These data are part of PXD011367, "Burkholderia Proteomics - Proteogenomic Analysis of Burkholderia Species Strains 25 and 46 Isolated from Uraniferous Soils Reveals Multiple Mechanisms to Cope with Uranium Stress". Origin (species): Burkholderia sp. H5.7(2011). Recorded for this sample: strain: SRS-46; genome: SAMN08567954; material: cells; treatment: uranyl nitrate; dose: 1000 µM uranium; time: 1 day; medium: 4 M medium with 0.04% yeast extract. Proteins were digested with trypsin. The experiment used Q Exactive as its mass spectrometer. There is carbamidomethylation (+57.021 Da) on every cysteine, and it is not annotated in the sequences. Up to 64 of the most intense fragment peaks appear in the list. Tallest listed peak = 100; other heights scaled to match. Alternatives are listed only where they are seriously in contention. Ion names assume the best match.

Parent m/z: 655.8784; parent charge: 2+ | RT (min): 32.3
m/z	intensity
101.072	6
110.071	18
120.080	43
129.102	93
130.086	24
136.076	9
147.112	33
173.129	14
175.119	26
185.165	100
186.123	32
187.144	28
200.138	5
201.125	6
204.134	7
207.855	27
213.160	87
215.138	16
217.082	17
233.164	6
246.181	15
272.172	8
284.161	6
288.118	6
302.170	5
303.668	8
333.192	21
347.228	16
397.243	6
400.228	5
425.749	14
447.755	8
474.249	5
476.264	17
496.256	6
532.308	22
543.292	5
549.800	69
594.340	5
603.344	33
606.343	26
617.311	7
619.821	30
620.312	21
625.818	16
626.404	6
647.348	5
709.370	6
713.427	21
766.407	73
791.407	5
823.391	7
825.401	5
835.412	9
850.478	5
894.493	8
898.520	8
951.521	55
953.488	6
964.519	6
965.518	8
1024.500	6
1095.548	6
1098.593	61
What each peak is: 101.072 -> imm. Q, 120.080 -> imm. F, 129.102 -> y1-H2O, 130.086 -> y1-NH3, 136.076 -> imm. Y, 147.112 -> y1, 173.129 -> TV-CO internal, 185.165 -> a2, 186.123 -> GK internal, 201.125 -> TV internal, 213.160 -> b2, 246.181 -> y2, 333.192 -> FGK internal, 347.228 -> y3, 447.755 -> y8^2, 474.249 -> b9-NH3^2, 476.264 -> y9^2, 496.256 -> FGKY internal, 532.308 -> y5, 549.800 -> y10^2, 603.344 -> y6, 606.343 -> y11^2, 766.407 -> y7, 894.493 -> y8, 951.521 -> y9, 964.519 -> b9, 1098.593 -> y10
Peptide: VLFGKYAGQTVK
Match probability: 0.99
Mods: none
Elemental formula: C62H99N15O16
Calculated monoisotopic mass: 1309.7394 Da
Intensity explained: 69%
Bond coverage: 10 of 11